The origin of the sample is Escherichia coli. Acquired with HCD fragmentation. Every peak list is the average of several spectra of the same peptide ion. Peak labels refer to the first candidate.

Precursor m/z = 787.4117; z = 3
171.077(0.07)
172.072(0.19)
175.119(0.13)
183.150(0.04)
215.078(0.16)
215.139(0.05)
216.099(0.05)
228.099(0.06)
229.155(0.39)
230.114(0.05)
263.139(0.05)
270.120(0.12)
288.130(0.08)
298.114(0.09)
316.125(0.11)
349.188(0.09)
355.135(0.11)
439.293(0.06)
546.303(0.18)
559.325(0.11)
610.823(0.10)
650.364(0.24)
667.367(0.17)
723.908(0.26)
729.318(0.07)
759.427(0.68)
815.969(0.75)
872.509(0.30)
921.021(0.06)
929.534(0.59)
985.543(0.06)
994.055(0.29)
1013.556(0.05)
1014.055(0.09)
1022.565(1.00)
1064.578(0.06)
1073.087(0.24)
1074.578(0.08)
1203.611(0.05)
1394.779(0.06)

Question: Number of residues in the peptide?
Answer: 21 amino acid residues.

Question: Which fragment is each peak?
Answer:
- y1, 175.119
- y5, 650.364
- y9++, 546.303
- y10++, 610.823
- y11++, 667.367
- y12++, 723.908
- y13++, 759.427
- y14++, 815.969
- y15++, 872.509
- y16++, 929.534
- b2, 172.072
- y9-NH3, 1074.578
- y10-NH3, 1203.611
- y16-NH3++, 921.021
- int. NT, 216.099
- int. VY, 263.139

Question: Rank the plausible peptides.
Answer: GNTGE(+43.99)NLLALLEGRLDNVVYR, 99%

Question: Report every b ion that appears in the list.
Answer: b2.

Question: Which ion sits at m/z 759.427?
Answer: The signal at m/z 759.427 corresponds to y13++, namely the last 13 residues (ALLEGRLDNVVYR), charge 2+.

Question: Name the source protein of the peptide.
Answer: Small ribosomal subunit protein uS4 (rpsD, P0A7V8), residues 84 to 104.

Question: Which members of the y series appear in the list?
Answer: y1, y5, y9, y10, y11, y12, y13, y14, y15 and y16.